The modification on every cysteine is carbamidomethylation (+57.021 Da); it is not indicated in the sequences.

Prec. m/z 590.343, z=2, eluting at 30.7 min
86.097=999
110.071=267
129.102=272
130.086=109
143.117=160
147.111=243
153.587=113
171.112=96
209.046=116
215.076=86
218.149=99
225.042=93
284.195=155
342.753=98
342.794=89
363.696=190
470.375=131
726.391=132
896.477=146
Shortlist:
* GLILGHGGGSLAK (confidence 90%)
Formula: C52H90N16O15
Monoisotopic mass: 1178.6772 Da
Matched intensity: 80%
Backbone bonds with an ion: 5 of 12
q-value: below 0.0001
Source protein: Polyamine aminopropyltransferase (speE, A0A0K2GJR7)
Species: Nitrospira moscoviensis
Order taken from the database: G1-L2, L4-G5, H6-L11
Peak labels: 86.097 is imm. L/I | 129.102 is y1-H2O | 110.071 is imm. H | 147.111 is y1 | 363.696 is y8++ | 143.117 is a2 | 284.195 is b3 | 896.477 is y10 | 726.391 is y8 | 130.086 is y1-NH3 | 218.149 is y2 | 171.112 is b2

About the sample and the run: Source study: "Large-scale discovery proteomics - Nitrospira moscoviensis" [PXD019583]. Derived from Nitrospira moscoviensis. The sample: run type: fraction series; strain: M-1; genome: NZ_CP011801.1; material: cells; medium: NOB mineral salts medium with nitrite; setting: membrane bioreactor, steady state; extract: soluble protein fraction, high pH reversed-phase fractionated; fraction: high pH fraction 6. Digested with trypsin. The peptides were measured on Q Exactive.